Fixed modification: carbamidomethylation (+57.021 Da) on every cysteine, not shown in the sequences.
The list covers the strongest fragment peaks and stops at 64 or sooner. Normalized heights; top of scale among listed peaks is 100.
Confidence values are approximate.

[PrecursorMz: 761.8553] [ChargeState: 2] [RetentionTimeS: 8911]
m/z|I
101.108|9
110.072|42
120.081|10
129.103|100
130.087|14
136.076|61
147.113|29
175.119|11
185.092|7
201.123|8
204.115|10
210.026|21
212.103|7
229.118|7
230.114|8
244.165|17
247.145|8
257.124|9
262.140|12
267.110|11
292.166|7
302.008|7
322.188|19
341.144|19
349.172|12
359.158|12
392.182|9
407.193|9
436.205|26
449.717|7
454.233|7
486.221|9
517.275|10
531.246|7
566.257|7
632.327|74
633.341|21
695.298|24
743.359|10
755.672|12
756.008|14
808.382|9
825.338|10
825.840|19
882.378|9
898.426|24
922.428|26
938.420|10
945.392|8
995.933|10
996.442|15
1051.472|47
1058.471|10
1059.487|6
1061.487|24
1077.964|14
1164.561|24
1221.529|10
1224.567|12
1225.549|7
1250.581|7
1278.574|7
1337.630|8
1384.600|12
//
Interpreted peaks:
ion	m/z
y_1 +R	175.12
y_2 +F	322.19
y_4 +ED	566.26
y_5 +E	695.30
y_6 +I	808.38
y_7 +N	922.43
y_8 +E	1051.47
y_9 +I	1164.56
b_3 +AGT	230.11
b_4 +Q(+0.98)	359.16
b_3-H2O	212.10
b_4-H2O	341.14
b_5-H2O	454.23
int(Q(+0.98)IEN)	486.22
imm. F	120.08
Possible peptides:
#1 AGTQ(+0.98)IENIEEDFR, 0.99
Modifications: deamidation on Q4; Elemental formula: C64H99N17O26; Backbone bonds with an ion: 9 of 12

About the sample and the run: Sample species: Homo sapiens. Peptides were produced with trypsin as the protease. The data were collected using HCD fragmentation.